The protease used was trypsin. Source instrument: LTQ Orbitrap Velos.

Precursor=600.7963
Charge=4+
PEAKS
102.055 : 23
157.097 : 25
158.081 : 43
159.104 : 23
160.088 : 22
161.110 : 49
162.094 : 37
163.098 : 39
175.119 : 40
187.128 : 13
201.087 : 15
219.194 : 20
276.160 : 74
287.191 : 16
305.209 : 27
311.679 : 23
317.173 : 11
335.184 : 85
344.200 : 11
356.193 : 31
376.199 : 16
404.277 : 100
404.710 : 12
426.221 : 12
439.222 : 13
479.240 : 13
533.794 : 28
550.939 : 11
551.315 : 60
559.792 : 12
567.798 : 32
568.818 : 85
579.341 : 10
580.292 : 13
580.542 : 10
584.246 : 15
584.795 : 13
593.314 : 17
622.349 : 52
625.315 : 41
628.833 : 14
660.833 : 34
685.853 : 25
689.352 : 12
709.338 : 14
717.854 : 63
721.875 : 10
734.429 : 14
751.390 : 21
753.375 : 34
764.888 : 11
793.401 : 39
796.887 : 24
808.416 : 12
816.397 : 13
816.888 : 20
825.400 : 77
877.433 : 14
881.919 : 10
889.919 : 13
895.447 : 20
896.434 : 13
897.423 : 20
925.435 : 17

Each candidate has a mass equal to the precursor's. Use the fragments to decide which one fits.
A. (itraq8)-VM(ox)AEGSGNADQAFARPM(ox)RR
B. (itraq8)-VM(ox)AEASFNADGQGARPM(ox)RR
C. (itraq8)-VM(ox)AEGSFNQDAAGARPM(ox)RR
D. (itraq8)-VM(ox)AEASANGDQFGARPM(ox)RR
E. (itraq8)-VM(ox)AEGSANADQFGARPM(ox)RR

E
Matched b and y ions by option: 14 for A, 10 for B, 13 for C, 11 for D and 17 for E.

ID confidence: 0.99
Fragment annotation:
102.055 imm E
160.088 y3+++
175.119 y1
201.087 int AE
305.209 whole tag
404.277 b1
551.315 b2
567.798 y9++
593.314 y10-CH4SO++
622.349 b3
625.315 y10++
628.833 y11-CH4SO++
660.833 y11++
685.853 y12-CH4SO++
709.338 y12-NH3++
717.854 y12++
751.390 b4
753.375 y13++
764.888 y14-CH4SO++
793.401 y15-CH4SO++
796.887 y14++
808.416 b5
816.397 y15-H2O++
816.888 y15-NH3++
825.400 y15++
877.433 b6-H2O
889.919 y16++
895.447 b6
925.435 y17++